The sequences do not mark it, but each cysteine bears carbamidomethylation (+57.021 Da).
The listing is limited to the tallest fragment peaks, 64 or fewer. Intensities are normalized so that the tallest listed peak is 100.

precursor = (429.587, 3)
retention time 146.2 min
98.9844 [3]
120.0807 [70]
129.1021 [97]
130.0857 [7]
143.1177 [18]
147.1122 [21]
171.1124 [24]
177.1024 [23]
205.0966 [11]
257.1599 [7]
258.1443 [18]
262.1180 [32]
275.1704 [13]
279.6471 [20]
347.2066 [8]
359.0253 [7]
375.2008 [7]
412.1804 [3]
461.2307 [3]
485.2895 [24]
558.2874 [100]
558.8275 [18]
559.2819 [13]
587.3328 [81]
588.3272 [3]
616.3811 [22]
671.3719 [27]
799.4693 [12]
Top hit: IGFGLKLPGEQK (99%)
Chemical formula: C60H99N15O16
Theoretical neutral mass: 1285.7394 Da
Explained intensity: 96%
Bonds covered: 10 of 11
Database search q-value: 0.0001
From protein: Lipid A deacylase (pagL-II, Q88I47)
Location: 131-142
Organism: Pseudomonas putida
Assigned peaks:
98.9844 [3] none
120.0807 [70] Imm-F
129.1021 [97] y1-H2O
130.0857 [7] y1-NH3
143.1177 [18] a2
147.1122 [21] y1
171.1124 [24] b2
177.1024 [23] int GF-CO
205.0966 [11] int GF
257.1599 [7] y2-H2O
258.1443 [18] y2-NH3
262.1180 [32] int GFG
275.1704 [13] y2
279.6471 [20] y5++
347.2066 [8] a4
359.0253 [7] none
375.2008 [7] b4
412.1804 [3] int PGEQ
461.2307 [3] y4
485.2895 [24] y9++
558.2874 [100] y5
558.8275 [18] y10++
559.2819 [13] none
587.3328 [81] y11++
588.3272 [3] none
616.3811 [22] b6
671.3719 [27] y6
799.4693 [12] y7

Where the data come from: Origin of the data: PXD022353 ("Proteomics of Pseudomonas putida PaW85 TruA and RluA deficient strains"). Source organism: Pseudomonas putida KT2440. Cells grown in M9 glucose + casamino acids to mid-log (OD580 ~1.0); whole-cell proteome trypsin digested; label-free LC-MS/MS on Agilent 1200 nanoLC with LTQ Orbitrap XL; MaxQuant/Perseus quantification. Experimental condition: strain: PaW85 (KT2440 isogenic); material: whole cells; genotype: truA deletion; medium: M9 glucose + casamino acids; time: mid-log phase. The protein sample was treated with trypsin for digestion. Spectrometer: LTQ Orbitrap XL.